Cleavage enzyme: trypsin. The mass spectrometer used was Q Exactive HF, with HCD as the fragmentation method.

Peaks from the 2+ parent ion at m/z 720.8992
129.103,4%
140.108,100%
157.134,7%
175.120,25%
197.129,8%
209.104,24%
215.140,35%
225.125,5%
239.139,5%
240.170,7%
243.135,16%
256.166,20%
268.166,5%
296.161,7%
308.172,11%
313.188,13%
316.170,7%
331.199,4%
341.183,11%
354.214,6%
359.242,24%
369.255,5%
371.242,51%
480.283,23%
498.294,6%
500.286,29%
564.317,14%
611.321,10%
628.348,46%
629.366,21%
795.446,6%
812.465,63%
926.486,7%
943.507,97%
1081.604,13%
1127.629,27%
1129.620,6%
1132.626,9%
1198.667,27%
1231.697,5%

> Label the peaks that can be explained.
175.12 = y1 | 197.13 = int(PV) | 215.14 = a2 | 225.13 = b2-H2O | 243.14 = b2 | 256.17 = int(AK(+56.03)) | 296.16 = b3-H2O | 313.19 = int(K(+56.03)Q) | 316.17 = int(K(+56.03)M) | 354.21 = y3-NH3 | 371.24 = y3 | 480.28 = b4-H2O | 498.29 = b4 | 500.29 = y4 | 564.32 = y8^2+ | 611.32 = b5-H2O | 628.35 = y5 | 795.45 = b6-H2O | 812.47 = y6 | 926.49 = y7-NH3 | 943.51 = y7 | 1127.63 = y8 | 1198.67 = y9

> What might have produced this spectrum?
ELAK(+56.03)MK(+56.03)QEPVR (0.90)

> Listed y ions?
y1, y3, y4, y5, y6, y7, y8 and y9.

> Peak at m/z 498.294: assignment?
m/z 498.294 corresponds to b4, i.e. the first 4 residues (ELAK), charge 1+.